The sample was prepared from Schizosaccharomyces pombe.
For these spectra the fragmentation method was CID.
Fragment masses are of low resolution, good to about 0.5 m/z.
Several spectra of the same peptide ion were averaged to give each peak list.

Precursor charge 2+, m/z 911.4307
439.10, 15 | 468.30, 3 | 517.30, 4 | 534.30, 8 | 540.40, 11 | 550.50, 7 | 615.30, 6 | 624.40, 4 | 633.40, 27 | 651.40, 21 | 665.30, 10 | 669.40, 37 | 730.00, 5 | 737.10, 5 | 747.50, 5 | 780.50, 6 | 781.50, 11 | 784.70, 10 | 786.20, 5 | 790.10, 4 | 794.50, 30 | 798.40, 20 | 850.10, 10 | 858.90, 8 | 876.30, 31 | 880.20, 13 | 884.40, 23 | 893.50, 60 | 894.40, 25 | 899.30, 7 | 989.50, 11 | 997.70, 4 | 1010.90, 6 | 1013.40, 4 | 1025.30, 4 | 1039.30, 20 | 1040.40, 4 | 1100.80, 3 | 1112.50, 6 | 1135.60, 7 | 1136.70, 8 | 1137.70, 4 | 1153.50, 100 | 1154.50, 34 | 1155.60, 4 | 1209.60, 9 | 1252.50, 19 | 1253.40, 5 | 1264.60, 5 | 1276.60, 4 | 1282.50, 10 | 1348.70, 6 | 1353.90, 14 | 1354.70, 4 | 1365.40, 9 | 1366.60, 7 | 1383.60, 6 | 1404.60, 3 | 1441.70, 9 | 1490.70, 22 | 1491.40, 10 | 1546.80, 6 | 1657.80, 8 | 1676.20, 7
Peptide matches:
1) SFFSTVNQLEETYEK, very high
PTMs: none
Share of listed intensity explained: 54%
Backbone bonds with an ion: 9 of 14
Protein's organism: Schizosaccharomyces pombe
Order not fixed by the main ion series: S1-F2, F3-S4, Q8-L9, E14-K15
Explained peaks: 439.10 y3 | 540.40 y4 | 798.40 y6 | 1039.30 y8 | 1153.50 y9 | 1252.50 y10 | 1353.90 y11 | 794.50 y13++ | 1282.50 b11 | 1383.60 b12 | 1546.80 b13 | 858.90 y14-H2O++ | 893.50 b8-H2O | 1264.60 b11-H2O | 1365.40 b12-H2O | 1657.80 b14-H2O | 651.40 b6-H2O or y5-H2O | 669.40 y5 or b6 | 1040.40 y8 iso1 | 1154.50 y9 iso1 | 1253.40 y10 iso1